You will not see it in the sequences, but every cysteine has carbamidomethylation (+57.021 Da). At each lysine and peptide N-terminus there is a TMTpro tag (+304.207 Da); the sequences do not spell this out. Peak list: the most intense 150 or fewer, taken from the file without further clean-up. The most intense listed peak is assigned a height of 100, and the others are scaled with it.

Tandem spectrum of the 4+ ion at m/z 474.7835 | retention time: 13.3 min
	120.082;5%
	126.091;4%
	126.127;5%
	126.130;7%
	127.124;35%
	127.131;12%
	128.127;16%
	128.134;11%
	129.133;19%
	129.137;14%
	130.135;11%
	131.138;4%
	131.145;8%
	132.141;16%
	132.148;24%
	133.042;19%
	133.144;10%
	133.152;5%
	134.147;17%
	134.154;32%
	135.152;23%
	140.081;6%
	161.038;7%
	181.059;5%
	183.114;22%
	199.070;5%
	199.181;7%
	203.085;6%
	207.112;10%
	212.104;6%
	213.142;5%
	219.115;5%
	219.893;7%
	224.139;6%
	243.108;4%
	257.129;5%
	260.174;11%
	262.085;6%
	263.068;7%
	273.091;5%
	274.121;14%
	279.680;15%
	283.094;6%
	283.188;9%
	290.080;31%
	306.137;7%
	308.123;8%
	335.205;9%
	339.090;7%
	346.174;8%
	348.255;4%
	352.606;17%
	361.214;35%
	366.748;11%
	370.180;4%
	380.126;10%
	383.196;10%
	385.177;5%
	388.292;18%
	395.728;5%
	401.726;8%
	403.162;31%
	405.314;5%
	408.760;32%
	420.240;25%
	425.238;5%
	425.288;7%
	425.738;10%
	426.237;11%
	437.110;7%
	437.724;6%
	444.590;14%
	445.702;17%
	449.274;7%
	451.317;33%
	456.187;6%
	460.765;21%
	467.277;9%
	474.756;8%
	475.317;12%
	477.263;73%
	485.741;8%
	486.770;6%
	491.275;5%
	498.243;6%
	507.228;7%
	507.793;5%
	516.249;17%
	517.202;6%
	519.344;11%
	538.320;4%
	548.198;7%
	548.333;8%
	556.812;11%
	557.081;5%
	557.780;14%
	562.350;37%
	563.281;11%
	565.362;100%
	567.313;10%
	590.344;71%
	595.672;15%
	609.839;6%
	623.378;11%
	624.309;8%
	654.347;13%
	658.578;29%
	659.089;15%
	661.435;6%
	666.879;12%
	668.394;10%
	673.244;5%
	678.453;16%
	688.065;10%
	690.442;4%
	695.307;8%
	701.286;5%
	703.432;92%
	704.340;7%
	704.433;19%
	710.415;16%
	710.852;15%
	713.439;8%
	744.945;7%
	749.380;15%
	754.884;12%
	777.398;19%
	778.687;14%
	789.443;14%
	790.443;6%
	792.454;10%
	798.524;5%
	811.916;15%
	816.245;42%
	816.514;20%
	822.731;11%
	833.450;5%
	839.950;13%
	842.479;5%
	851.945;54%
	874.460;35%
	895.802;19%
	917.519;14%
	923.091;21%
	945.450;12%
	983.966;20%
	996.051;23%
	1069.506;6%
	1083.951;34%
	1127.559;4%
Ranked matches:
#1 DGIILCELINK (high)
Elemental formula: C72[13C]14H148N16[15N]4O24S
Precursor error: +0.1 ppm
Explained intensity: 39%
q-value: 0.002
From protein: Calponin-3 (CNN3, Q15417)
Species: Homo sapiens
Assignments: 126.127 reporter ion, 126.130 reporter ion, 127.124 reporter ion, 127.131 reporter ion, 128.127 reporter ion, 128.134 reporter ion, 129.133 reporter ion, 129.137 reporter ion, 130.135 reporter ion, 131.138 reporter ion, 131.145 reporter ion, 132.141 reporter ion, 132.148 reporter ion, 133.042 immonium C(cam), 133.144 reporter ion, 133.152 reporter ion, 134.147 reporter ion, 134.154 reporter ion, 135.152 reporter ion, 283.188 y2++, 403.162 int LCE, 420.240 b1, 449.274 a2, 451.317 y1, 477.263 b2, 516.249 int ILCE, 548.333 y2-NH3, 562.350 a3, 565.362 y2, 590.344 b3, 678.453 y3, 703.432 b4, 704.433 b4 13C, 816.514 b5

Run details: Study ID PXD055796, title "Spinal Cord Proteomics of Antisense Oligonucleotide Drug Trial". The sample was sourced from Homo sapiens. Post-mortem spinal cord tissue from C9orf72 ALS patients treated with the antisense oligonucleotide BIIB078, untreated C9orf72 ALS cases and controls was profiled by global proteomics to assess target engagement and proteome changes. Samples were TMT-multiplexed in two batches, each fractionated offline by high-pH reversed-phase chromatography. Recorded for this sample: run type: fraction series; material: spinal cord tissue; extract: high-pH reversed-phase peptide fraction; fraction: 05. Proteins were digested with trypsin. Spectra were acquired by HCD fragmentation; the instrument was Orbitrap Astral.